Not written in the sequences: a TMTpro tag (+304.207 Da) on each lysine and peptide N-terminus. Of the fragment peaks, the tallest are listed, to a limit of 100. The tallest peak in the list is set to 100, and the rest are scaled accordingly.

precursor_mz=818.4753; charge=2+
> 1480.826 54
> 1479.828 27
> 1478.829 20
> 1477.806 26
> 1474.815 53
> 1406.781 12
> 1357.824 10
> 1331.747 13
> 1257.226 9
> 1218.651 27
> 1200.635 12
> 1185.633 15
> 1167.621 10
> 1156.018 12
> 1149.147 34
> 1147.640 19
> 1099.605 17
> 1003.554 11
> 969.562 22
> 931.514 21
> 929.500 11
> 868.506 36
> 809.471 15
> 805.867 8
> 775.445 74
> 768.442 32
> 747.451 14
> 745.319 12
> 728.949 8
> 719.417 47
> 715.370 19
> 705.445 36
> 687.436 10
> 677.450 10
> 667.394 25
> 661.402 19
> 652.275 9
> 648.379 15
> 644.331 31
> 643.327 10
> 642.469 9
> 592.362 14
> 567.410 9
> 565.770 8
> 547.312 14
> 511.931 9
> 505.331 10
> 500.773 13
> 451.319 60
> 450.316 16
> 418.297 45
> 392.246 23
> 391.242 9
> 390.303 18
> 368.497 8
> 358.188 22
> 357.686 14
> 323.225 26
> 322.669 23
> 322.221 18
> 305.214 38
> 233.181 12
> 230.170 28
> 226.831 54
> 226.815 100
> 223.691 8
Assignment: LSSLYTSEK, more likely than not, 80%; alternatively LSSIYTSEK, less likely, 15%
The I/L forms fit the peaks equally well.
Peak labels (first sequence):
451.319 y1
667.394 y3
768.442 y4
931.514 y5
1218.651 y8
418.297 b1
505.331 b2
592.362 b3
705.445 b4
868.506 b5
969.562 b6
1185.633 b8
1200.635 y8-H2O
687.436 b4-H2O
1167.621 b8-H2O
390.303 a1
677.450 a4
809.471 precursor-H2O^2
305.214 tag ion

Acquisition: Proteins were digested with trypsin. The spectra were recorded on Orbitrap Fusion Lumos.